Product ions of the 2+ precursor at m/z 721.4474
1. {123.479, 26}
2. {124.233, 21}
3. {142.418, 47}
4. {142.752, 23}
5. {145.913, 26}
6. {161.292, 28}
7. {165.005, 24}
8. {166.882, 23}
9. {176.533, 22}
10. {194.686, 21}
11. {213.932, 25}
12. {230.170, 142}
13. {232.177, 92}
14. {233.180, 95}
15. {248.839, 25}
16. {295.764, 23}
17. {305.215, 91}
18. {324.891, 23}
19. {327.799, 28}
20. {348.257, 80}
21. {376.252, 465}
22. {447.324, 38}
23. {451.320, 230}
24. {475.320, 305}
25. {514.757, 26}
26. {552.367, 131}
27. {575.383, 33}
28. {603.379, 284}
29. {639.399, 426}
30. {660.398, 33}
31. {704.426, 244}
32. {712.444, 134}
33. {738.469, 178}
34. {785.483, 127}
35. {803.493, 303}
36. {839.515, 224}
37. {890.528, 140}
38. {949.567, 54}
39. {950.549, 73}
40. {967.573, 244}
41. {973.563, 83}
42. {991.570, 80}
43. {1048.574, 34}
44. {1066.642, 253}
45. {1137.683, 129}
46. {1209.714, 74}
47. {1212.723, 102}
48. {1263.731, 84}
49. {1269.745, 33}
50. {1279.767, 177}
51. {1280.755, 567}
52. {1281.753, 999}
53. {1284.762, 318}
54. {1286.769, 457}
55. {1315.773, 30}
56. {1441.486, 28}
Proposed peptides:
#1 (+304.21)-AVQTVSTK(+304.21) - 0.99
Mods: a TMTpro tag on the N-terminus and a TMTpro tag on K8
Calculated mass: 1440.8797 Da
Error: +0.4 ppm
Share of listed intensity explained: 53%
Cleavages seen: 7 of 7
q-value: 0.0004
Organism: Mus musculus
Observed mass: 1440.880 Da
Cleavage: one end was not made by the enzyme
Order not fixed by the main ion series: none
Identified fragments:
mz,ion
376.25,b1
639.40,y3
475.32,b2
803.49,b5
603.38,b3
1066.64,y7
704.43,b4
967.57,y6
451.32,y1
839.52,y5
738.47,y4
890.53,b6
712.44,parent-18^2
552.37,y2
785.48,b5-18
305.22,cleaved tag
973.56,b7-18
991.57,b7
348.26,a1
950.55,y6-17
949.57,y6-18
447.32,a2
575.38,a3

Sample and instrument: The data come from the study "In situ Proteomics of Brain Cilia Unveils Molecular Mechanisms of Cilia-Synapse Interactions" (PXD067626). The sample originates from Mus musculus. Streptavidin bead enrichment of biotinylated proteins, on-bead trypsin digestion, TMTpro labelling, pooling, high-pH reversed-phase fractionation (6 or 12 fractions); nanoLC on Accucore C18 with FAIMS on Orbitrap Exploris 480 or Ascend, HCD MS2. For digestion, trypsin was used. Fragmentation by HCD.